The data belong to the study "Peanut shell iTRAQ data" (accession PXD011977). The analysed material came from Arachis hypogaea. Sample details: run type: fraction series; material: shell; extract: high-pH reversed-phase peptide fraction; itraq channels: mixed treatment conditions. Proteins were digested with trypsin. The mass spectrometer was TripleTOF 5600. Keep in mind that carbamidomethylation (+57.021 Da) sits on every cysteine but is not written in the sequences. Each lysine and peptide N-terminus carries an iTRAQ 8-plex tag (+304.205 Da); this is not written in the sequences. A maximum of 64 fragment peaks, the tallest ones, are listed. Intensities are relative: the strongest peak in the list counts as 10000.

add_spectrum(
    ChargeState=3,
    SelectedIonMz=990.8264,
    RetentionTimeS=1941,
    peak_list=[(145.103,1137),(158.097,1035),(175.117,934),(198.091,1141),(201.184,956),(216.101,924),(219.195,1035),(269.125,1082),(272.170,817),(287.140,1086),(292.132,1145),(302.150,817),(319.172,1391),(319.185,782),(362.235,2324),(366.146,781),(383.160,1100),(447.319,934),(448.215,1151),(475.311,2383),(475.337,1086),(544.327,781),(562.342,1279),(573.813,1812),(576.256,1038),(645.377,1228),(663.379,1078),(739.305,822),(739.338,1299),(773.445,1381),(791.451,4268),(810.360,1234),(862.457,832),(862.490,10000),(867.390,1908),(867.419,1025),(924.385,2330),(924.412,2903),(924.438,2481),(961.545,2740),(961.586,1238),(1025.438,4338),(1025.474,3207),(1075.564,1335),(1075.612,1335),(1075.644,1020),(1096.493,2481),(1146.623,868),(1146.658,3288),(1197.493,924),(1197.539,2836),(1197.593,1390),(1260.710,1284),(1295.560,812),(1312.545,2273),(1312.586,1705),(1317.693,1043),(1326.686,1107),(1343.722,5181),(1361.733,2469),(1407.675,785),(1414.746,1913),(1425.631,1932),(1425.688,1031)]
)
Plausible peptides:
#1 GISTQAVNANTAILDTATGGAYQESGR 99%
Formula: C117[13C]7H204N37[15N]O46 | Monoisotopic mass: 2969.4997 Da | Precursor error: -14.2 ppm | Bond coverage: 22 of 26 | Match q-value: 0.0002 | Source protein: Alpha-galactosidase (Ahy_B10g101837, A0A444X0K5) | Residues: 138-164 | Protein's organism: Arachis hypogaea | Precursor neutral mass: 2969.457 Da
Fragment matches: 175.117 [y1], 216.101 [y4-NH3++], 302.150 [y3-NH3], 319.172 [y3], 362.235 [b1], 447.319 [a2], 448.215 [y4], 475.311 [b2], 562.342 [b3], 645.377 [b4-H2O], 739.338 [y6], 773.445 [b5-H2O], 791.451 [b5], 810.360 [y7], 862.490 [b6], 867.390 [y8], 924.412 [y9], 961.545 [b7], 1025.474 [y10], 1075.612 [b8], 1096.493 [y11], 1146.658 [b9], 1197.539 [y12], 1260.710 [b10], 1295.560 [y13-NH3], 1312.586 [y13], 1343.722 [b11-H2O], 1361.733 [b11], 1407.675 [y14-H2O], 1414.746 [b12-H2O], 1425.688 [y14]